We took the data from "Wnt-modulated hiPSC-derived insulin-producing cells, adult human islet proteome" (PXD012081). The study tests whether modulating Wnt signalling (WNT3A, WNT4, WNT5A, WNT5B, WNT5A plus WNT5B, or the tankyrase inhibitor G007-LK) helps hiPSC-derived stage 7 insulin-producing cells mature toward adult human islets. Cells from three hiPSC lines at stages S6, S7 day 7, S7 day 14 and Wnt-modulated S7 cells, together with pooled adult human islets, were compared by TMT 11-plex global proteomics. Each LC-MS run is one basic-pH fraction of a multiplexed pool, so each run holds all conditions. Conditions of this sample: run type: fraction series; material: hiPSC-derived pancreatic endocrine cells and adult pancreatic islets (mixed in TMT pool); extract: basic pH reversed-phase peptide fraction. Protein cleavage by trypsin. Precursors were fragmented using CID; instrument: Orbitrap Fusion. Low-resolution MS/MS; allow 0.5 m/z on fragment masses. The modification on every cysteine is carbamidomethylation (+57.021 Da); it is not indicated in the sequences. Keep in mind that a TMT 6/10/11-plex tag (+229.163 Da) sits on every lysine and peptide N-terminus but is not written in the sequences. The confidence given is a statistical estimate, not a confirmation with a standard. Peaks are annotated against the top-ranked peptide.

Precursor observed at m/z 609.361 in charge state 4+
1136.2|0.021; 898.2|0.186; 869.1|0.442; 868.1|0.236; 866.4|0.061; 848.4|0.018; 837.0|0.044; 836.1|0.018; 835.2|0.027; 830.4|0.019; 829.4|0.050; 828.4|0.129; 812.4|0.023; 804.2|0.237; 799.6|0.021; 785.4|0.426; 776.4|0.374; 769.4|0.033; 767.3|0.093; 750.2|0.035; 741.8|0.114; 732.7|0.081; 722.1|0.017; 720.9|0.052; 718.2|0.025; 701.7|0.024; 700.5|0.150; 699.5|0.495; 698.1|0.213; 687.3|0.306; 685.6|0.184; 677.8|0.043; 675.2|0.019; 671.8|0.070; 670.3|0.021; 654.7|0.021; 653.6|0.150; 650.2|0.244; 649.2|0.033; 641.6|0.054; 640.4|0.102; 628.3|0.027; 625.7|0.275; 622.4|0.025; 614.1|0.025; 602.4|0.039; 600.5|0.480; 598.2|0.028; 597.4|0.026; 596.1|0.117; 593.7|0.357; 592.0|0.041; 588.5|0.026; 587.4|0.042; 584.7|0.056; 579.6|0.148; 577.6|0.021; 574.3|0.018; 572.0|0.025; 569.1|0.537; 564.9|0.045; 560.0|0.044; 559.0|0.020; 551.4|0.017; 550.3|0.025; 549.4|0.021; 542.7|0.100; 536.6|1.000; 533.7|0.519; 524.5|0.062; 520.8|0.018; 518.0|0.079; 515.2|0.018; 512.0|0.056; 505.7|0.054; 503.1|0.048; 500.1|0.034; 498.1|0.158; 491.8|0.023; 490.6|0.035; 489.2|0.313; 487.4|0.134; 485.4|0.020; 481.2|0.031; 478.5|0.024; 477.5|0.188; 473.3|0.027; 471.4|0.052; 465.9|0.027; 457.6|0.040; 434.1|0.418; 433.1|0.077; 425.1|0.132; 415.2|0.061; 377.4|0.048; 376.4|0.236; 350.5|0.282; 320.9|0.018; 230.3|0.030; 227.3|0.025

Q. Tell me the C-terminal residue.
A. Residue: lysine (K).

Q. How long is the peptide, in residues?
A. It contains 16 residues.

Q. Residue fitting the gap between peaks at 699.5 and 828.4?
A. Difference 128.9, in line with glutamate (E) (residue mass 129.0).

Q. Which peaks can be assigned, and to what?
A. {"y1 +K": 376.4, "y2 +I": 489.2, "y3 +I": 602.4, "y4 +P": 699.5, "y4²⁺": 350.5, "y5 +E": 828.4, "y6²⁺ +K": 593.7, "y7²⁺ +L": 650.2, "y8²⁺ +A": 685.6, "y9²⁺ +A": 720.9, "y10²⁺ +E": 785.4, "b8²⁺": 533.7, "b9²⁺ +A": 569.1, "b10²⁺ +L": 625.7, "b11²⁺ +K": 804.2, "b2-H2O": 487.4, "y1+i": 377.4, "y4+i": 700.5, "y5+i": 829.4}

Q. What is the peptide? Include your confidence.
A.
1. QFSSADEAALKEPIIK - 0.99